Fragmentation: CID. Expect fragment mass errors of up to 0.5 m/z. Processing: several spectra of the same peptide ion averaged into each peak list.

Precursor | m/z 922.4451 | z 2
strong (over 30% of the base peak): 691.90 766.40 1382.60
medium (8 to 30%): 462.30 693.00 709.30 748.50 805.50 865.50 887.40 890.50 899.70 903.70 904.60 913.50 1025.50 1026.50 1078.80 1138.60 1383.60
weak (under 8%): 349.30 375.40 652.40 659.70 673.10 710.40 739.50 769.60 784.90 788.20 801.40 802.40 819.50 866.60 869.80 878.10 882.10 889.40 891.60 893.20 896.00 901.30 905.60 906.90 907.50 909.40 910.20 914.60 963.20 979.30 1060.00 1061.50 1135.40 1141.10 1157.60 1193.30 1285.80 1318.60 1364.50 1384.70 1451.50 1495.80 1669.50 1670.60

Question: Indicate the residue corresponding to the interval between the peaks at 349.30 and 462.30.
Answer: The two peaks differ by 113.00; this matches leucine or isoleucine (L/I), residue mass 113.08.

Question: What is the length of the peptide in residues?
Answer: It contains 17 residues.

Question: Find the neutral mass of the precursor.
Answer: 1842.876 Da = 2 × (m/z − 1.00728).

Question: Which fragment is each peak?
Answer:
y13: 1382.60
y13++: 691.90
y8: 766.40
y13 M+1: 1383.60
y10: 1025.50
y14++ or y8-H2O: 748.50
p-H2O++: 913.50
y11: 1138.60
y15++: 805.50
y7: 709.30
b4: 462.30
y9: 865.50
y10 M+1: 1026.50
b7: 819.50
y14: 1495.80
b9-NH3: 1061.50
y9 M+1: 866.60
y3: 375.40
y6: 652.40
b3: 349.30
y7 M+1: 710.40
b7-NH3: 802.40
b7-H2O: 801.40

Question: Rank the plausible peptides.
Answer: SFNLPM(ox)IC(cam)VGGGGYTVR (99%)